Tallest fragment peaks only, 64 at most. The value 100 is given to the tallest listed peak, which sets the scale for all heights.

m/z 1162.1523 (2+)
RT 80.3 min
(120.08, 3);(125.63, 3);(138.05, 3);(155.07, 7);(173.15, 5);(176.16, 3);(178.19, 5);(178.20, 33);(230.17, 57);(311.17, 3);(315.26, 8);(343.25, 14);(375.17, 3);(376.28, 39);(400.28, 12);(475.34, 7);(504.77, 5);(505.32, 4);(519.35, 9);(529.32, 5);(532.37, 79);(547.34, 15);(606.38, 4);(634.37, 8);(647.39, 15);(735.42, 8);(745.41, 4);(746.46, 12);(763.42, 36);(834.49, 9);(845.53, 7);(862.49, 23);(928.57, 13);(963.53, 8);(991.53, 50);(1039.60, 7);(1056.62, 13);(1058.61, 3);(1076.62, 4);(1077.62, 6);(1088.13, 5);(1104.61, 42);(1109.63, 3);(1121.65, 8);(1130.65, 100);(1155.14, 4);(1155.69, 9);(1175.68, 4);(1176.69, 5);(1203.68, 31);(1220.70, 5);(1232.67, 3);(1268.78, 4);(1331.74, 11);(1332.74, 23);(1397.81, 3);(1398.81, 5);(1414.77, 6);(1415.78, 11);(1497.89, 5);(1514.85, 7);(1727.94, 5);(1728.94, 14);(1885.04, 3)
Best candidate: [TMT6plex]-LGFSEVELVQM[Oxidation]VVDGVK[TMT6plex] - 0.99
PTMs: a TMT 6/10/11-plex tag on the N-terminus, oxidation on M11 and a TMT 6/10/11-plex tag on K17; Calculated monoisotopic mass: 2322.2911 Da; Intensity explained: 67%; Organism: Mus musculus; Observed mass: 2322.290 Da; Stretches of unproven order: none
Ion assignments: imm(F) 120.08, intact tag 230.17, a1 315.26, b1 343.25, VQM[Oxidation] internal 375.17, y1 376.28, b2 400.28, y2 475.34, a3 519.35, y3 532.37, b3 547.34, a4 606.38, b4 634.37, y4 647.39, a5 735.42, b5-H2O 745.41, y5 746.46, b5 763.42, a6 834.49, y6 845.53, b6 862.49, y7-CH4SO 928.57, a7 963.53, b7 991.53, y8-CH4SO 1056.62, a8 1076.62, b8 1104.61, y9-CH4SO 1155.69, a9 1175.68, b9 1203.68, y10-CH4SO 1268.78, b10 1331.74, y11-CH4SO 1397.81, y11-CH4SO M+1 1398.81, b11-CH4SO 1414.77, b14-CH4SO 1727.94

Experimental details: Biological source: Mus musculus. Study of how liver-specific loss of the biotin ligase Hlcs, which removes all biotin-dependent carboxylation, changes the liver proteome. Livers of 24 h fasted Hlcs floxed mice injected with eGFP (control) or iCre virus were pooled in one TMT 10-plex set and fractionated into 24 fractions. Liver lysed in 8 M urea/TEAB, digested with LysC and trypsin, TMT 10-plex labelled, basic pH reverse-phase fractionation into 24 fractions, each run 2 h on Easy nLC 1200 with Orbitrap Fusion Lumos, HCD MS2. Sample details: run type: fraction series; material: liver; genotype: Hlcs floxed; time: 24 h fasted; tmt mix: eGFP-injected control and iCre-injected Hlcs liver knockout; fraction: 9. The peptides come from proteins digested with trypsin. The instrument was Orbitrap Fusion Lumos, and the fragmentation method was HCD.